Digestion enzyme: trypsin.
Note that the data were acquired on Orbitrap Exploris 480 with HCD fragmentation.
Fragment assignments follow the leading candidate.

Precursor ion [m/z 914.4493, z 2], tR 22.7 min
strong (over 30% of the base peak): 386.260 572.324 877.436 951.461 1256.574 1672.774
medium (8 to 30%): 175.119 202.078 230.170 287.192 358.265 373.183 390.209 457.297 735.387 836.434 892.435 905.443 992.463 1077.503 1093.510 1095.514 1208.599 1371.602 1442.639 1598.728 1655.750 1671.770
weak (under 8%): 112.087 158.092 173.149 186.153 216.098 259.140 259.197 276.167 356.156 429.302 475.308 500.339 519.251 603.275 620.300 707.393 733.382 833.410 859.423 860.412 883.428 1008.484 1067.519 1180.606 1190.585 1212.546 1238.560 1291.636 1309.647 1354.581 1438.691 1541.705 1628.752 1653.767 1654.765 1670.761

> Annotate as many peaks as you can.
175.119 y1 +R, 276.167 y2 +T, 390.209 y3 +N, 519.251 y4 +E, 620.300 y5 +T, 733.382 y6 +I, 877.436 y8 +GS, 992.463 y9 +D, 1093.510 y10 +T, 1256.574 y11 +Y, 1371.602 y12 +D, 1442.639 y13 +A, 1541.705 y14 +V, 287.192 b1 +[+229.1629]-G, 386.260 b2 +V, 457.297 b3 +A, 572.324 b4 +D, 735.387 b5 +Y, 836.434 b6 +T, 951.461 b7 +D, 1008.484 b8 +G, 1095.514 b9 +S, 1208.599 b10 +I, 1309.647 b11 +T, 1438.691 b12 +E, 1653.767 b14 +NT, 158.092 y1-NH3, 259.140 y2-NH3, 373.183 y3-NH3, 603.275 y5-NH3, 859.423 y8-H2O, 860.412 y8-NH3, 1238.560 y11-H2O, 1354.581 y12-NH3, 1077.503 b9-H2O, 1190.585 b10-H2O, 1291.636 b11-H2O, 259.197 a1, 358.265 a2, 429.302 a3, 707.393 a5, 1067.519 a9, 1180.606 a10, 905.443 prec-H2O 2+, 216.098 NT internal, 112.087 imm. R-NH3, 230.170 intact tag, 1654.765 b14 isotope

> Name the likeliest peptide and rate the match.
[+229.1629]-GVADYTDGSITENTR
Chance of being right: 99%

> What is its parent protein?
Phosphoenolpyruvate carboxykinase (ATP) (pckA, A0A411DR61, Chryseobacterium indologenes), residues 313 to 327.

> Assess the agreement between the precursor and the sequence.
Theory gives m/z 914.4497; the error is then -0.5 ppm.

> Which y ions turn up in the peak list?
y1, y2, y3, y4, y5, y6, y8, y9, y10, y11, y12, y13 and y14.